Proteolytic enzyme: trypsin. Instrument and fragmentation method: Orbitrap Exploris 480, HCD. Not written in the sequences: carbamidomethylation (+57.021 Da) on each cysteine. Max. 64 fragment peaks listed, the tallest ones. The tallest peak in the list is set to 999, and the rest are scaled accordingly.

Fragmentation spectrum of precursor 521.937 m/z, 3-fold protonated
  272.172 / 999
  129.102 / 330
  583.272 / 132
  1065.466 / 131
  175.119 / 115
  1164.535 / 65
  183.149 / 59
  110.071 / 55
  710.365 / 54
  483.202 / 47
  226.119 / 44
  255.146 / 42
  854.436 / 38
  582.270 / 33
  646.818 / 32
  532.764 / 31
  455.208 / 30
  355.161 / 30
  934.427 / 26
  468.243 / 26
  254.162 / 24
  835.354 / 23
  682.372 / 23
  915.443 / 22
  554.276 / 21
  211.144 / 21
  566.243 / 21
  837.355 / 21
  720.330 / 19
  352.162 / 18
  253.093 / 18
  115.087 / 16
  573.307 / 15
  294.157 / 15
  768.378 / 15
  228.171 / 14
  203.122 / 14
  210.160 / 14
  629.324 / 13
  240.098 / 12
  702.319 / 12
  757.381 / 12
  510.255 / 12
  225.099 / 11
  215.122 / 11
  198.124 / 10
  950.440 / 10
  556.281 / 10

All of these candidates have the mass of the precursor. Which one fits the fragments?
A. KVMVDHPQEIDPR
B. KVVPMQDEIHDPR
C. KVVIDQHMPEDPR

KVMVDHPQEIDPR, choice A. Matches (b and y ions) = 11 for A, 4 for B and 4 for C.

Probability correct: 0.99
Labelled peaks:
175.119 y1 +R
272.172 y2 +P
629.324 y5 +EID
757.381 y6 +Q
854.436 y7 +P
228.171 b2 +KV
573.307 b5 +MVD
710.365 b6 +H
468.243 b8²⁺ +PQ
532.764 b9²⁺ +E
646.818 b11²⁺ +ID
254.162 y2-H2O
255.146 y2-NH3
210.160 b2-H2O
211.144 b2-NH3
556.281 b5-NH3
682.372 a6
198.124 internal PQ-CO
225.099 internal DH-CO
226.119 internal PQ
253.093 internal DH
352.162 internal VDH
355.161 internal PQE
483.202 internal MVDH
583.272 internal PQEID
110.071 immonium H